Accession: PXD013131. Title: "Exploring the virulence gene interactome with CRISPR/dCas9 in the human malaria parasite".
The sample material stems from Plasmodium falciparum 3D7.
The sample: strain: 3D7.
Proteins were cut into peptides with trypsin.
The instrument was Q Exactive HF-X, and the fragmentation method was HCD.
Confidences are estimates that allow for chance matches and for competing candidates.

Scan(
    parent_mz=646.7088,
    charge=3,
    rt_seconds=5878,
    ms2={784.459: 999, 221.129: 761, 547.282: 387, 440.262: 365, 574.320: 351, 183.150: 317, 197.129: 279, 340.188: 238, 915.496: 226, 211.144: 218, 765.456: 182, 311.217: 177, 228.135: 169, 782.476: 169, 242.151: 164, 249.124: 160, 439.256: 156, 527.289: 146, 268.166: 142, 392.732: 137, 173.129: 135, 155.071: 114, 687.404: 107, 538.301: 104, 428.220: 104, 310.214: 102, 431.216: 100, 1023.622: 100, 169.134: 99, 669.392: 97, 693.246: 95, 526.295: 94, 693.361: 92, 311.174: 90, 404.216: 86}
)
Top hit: LNLNTILLQMPIGIEQK, probability 0.99
Formula: C87H152N22O25S
Monoisotopic mass: 1937.1020 Da
Mass error: +1.3 ppm
Explained intensity: 39%
Bonds covered: 8 of 16
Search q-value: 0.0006
Observed mass: 1937.105 Da
Annotation:
- 404.216: y(3) +EQK
- 574.320: y(5) +GI
- 687.404: y(6) +I
- 784.459: y(7) +P
- 392.732: y(7)²⁺
- 915.496: y(8) +M
- 228.135: b(2) +LN
- 669.392: b(6)
- 782.476: b(7) +L
- 1023.622: b(9) +LQ
- 538.301: b(5)-H2O
- 765.456: b(7)-NH3
- 268.166: int PIG